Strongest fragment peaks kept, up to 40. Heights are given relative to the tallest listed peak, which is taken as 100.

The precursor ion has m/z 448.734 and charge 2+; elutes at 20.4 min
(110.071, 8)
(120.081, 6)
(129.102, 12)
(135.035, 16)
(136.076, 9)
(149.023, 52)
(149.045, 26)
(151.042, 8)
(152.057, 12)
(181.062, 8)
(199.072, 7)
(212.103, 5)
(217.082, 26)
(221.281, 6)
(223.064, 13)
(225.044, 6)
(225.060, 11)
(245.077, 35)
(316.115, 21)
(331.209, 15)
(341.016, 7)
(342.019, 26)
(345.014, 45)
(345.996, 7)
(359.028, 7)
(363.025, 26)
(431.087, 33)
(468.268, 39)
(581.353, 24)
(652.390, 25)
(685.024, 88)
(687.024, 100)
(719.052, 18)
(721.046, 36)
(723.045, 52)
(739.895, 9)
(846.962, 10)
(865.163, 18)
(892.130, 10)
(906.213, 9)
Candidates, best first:
1) DEAIGVRH [90%]
Modified residues: none | Theoretical neutral mass: 895.4512 Da | Cleavages seen: 3 of 7 | Protein: Coiled-coil domain-containing protein 149 (CCDC149, Q6ZUS6) | Neutral mass: 895.453 Da | Order taken from the database: D1-E2, G5-H8
Annotated peaks:
(110.071, 8) [imm. H]
(120.081, 6) [?]
(129.102, 12) [?]
(135.035, 16) [?]
(136.076, 9) [?]
(149.023, 52) [?]
(149.045, 26) [?]
(151.042, 8) [?]
(152.057, 12) [?]
(181.062, 8) [?]
(199.072, 7) [?]
(212.103, 5) [?]
(217.082, 26) [a2]
(221.281, 6) [?]
(223.064, 13) [?]
(225.044, 6) [?]
(225.060, 11) [?]
(245.077, 35) [b2]
(316.115, 21) [b3]
(331.209, 15) [?]
(341.016, 7) [?]
(342.019, 26) [?]
(345.014, 45) [?]
(345.996, 7) [?]
(359.028, 7) [?]
(363.025, 26) [?]
(431.087, 33) [?]
(468.268, 39) [y4]
(581.353, 24) [y5]
(652.390, 25) [y6]
(685.024, 88) [?]
(687.024, 100) [?]
(719.052, 18) [?]
(721.046, 36) [?]
(723.045, 52) [?]
(739.895, 9) [?]
(846.962, 10) [?]
(865.163, 18) [?]
(892.130, 10) [?]
(906.213, 9) [?]

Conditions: This one is from Homo sapiens. Sample conditions: material: primary tumor tissue (large intestine); clinical group: colorectal adenocarcinoma; extract: HLA class I peptides (W6/32 immunoprecipitation). The peptides were measured without protease digestion. Instrument for these spectra: Orbitrap Ascend.